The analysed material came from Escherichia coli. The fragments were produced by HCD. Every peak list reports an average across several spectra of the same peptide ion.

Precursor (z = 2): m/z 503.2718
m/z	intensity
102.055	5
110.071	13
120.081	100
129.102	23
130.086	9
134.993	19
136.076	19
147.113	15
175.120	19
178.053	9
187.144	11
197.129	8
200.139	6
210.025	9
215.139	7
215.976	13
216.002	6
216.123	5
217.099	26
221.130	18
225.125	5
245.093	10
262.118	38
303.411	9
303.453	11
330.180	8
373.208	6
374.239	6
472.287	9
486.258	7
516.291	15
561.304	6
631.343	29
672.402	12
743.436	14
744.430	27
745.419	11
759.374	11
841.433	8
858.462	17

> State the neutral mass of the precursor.
1004.529 Da; that is (m/z − 1.00728) times 2.

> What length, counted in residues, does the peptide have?
Residues: 8.

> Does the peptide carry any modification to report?
Nope.

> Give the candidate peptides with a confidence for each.
1) FNIEQNIK (confident)

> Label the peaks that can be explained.
102.055 -> imm. E, 120.081 -> imm. F, 129.102 -> y1-H2O+, 130.086 -> y1-NH3+, 147.113 -> y1+, 245.093 -> b2-NH3+, 262.118 -> b2+, 374.239 -> y3+, 631.343 -> y5+, 744.430 -> y6+, 841.433 -> b7-H2O+, 858.462 -> y7+

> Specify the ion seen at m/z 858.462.
mz=858.462; ion=y7+; description=the last 7 residues (NIEQNIK), charge 1+